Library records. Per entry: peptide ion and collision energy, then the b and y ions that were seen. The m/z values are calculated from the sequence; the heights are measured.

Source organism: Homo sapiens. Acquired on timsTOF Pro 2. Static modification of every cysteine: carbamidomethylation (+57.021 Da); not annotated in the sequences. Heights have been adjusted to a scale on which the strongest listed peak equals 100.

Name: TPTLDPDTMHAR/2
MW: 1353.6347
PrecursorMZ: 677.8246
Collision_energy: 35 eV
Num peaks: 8
300.155 62 b3
528.266 70 b5
615.303 82 y5
730.330 95 y6
827.383 76 y7
942.410 84 y8
1156.542 79 y10
1253.594 100 y11

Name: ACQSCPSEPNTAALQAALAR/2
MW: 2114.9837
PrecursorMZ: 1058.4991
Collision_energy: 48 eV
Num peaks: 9
430.277 100 y4
447.166 97 b4
607.196 12 b5
629.373 53 y6
791.281 39 b7
884.531 26 y9
920.324 5 b8
1196.675 31 y12
1374.541 17 b13

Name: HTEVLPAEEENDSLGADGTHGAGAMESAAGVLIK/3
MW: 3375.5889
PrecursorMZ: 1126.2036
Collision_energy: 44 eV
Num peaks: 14
467.225 39 b4
580.309 59 b5
677.362 29 b6
748.399 39 b7
758.477 39 y8
878.438 100 y19^2+
906.949 37 y20^2+
1051.967 32 b20^2+
1121.542 31 y24^2+
1135.527 5 b10
1274.677 20 y14
1364.596 25 b12
1399.151 35 y29^2+
1451.629 23 b13

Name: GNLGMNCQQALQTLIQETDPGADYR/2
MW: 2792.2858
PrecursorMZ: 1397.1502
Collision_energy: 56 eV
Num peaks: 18
338.182 59 y2
342.177 86 b4
453.209 56 y3
524.246 45 y4
678.321 97 y6
793.348 52 y7
875.350 63 b8
894.395 54 y8
1003.408 38 b9
1023.438 100 y9
1074.446 10 b10
1151.496 53 y10
1187.530 23 b11
1264.580 28 y11
1315.588 33 b12
1377.664 27 y12
1478.712 52 y13
1529.720 46 b14

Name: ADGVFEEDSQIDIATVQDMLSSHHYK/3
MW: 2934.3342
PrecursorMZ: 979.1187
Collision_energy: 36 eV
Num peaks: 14
244.093 100 b3
343.161 44 b4
619.272 55 b6
758.358 39 y6
758.864 88 y13^2+
815.406 32 y14^2+
929.462 89 y16^2+
950.374 69 b9
1002.483 76 y8
1037.007 32 y18^2+
1159.042 53 y20^2+
1223.563 36 y21^2+
1245.568 66 y10
1297.097 74 y22^2+

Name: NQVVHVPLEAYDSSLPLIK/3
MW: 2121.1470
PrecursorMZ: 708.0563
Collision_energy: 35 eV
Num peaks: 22
243.109 12 b2
342.177 100 b3
373.281 39 y3
444.259 42 b8^2+
470.334 55 y4
508.780 42 b9^2+
518.290 27 y9^2+
578.305 50 b5
583.418 31 y5
670.450 26 y6
677.373 100 b6
723.398 22 y13^2+
757.482 20 y7
772.932 43 y14^2+
774.426 24 b7
872.509 41 y8
887.510 21 b8
1016.552 26 b9
1035.572 27 y9
1087.589 31 b10
1106.609 25 y10
1250.653 19 b11